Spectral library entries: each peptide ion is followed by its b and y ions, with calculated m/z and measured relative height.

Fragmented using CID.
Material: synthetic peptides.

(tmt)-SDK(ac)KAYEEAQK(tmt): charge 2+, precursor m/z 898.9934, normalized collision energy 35
376.2757 [79] y1 | 401.2370 [2] b5^2+ | 417.2319 [1] y5^2+ | 432.2292 [3] b2 | 498.7636 [1] y6^2+ | 504.3343 [29] y2 | 534.2822 [1] y7^2+ | 547.2900 [4] b7^2+ | 575.3714 [100] y3 | 598.3297 [4] y8^2+ |
602.3347 [4] b3 | 611.8113 [3] b8^2+ | 647.3298 [4] b9^2+ | 683.3824 [7] y9^2+ | 704.4140 [82] y4 | 711.3591 [80] b10^2+ | 730.4297 [72] b4 | 740.8959 [2] y10^2+ | 801.4668 [53] b5 | 833.4566 [58] y5 |
964.5301 [37] b6 | 996.5200 [72] y6 | 1067.5570 [95] y7 | 1093.5728 [71] b7 | 1195.6520 [6] y8 | 1222.6154 [80] b8 | 1293.6525 [35] b9 | 1365.7576 [9] y9 | 1421.7109 [47] b10

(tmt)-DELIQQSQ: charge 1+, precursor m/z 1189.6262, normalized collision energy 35
345.1971 [7] b1 | 474.2397 [33] b2 | 587.3238 [56] b3 | 700.4079 [88] b4 | 716.3937 [1] y6 | 828.4664 [79] b5 | 845.4363 [21] y7 | 956.5250 [100] b6 | 1043.5570 [74] b7

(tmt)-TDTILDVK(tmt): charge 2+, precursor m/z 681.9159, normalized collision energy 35
331.2179 [4] b1 | 376.2757 [22] y1 | 446.2448 [42] b2 | 475.3441 [100] y2 | 547.2925 [12] b3 | 590.3711 [14] y3 | 660.3766 [29] b4 | 703.4551 [17] y4 | 773.4606 [13] b5 | 816.5392 [8] y5 |
888.4876 [93] b6 | 917.5869 [35] y6 | 987.5560 [11] b7 | 1032.6139 [7] y7

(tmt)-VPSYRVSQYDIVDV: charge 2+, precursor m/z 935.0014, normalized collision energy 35
329.2386 [11] b1 | 573.8271 [1] b8^2+ | 655.3588 [2] b9^2+ | 676.3867 [3] b4 | 712.8722 [74] b10^2+ | 769.4142 [27] b11^2+ | 770.8857 [4] y13^2+ | 818.9484 [21] b12^2+ | 832.4879 [1] b5 | 876.4619 [100] b13^2+ |
1309.7102 [2] b9 | 1424.7372 [8] b10 | 1540.7642 [17] y13

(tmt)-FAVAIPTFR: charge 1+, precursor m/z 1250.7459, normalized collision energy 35
377.2386 [7] b1 | 448.2757 [23] b2 | 520.2878 [11] y4 | 547.3442 [41] b3 | 618.3813 [100] b4 | 633.3719 [3] y5 | 704.4090 [3] y6 | 731.4653 [99] b5 | 803.4774 [3] y7 | 828.5181 [1] b6 |
874.5145 [4] y8 | 929.5658 [6] b7 | 1076.6342 [9] b8

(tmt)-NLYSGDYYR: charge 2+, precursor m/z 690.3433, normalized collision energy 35
338.1823 [1] y2 | 344.2131 [15] b1 | 457.2972 [14] b2 | 501.2456 [94] y3 | 616.2725 [2] y4 | 620.3605 [13] b3 | 673.2940 [14] y5 | 707.3926 [5] b4 | 760.3260 [7] y6 | 764.4140 [3] b5 |
879.4410 [100] b6 | 923.3893 [13] y7 | 1036.4734 [14] y8 | 1042.5043 [18] b7 | 1205.5676 [12] b8

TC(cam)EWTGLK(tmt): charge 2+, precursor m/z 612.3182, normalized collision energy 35
262.0856 [18] b2 | 376.2757 [100] y1 | 391.1282 [27] b3 | 481.7791 [4] y6^2+ | 489.3598 [25] y2 | 546.3813 [99] y3 | 561.7944 [4] y7^2+ | 577.2075 [43] b4 | 647.4290 [78] y4 | 678.2552 [42] b5 |
735.2767 [11] b6 | 833.5082 [43] y5 | 848.3607 [47] b7 | 962.5508 [40] y6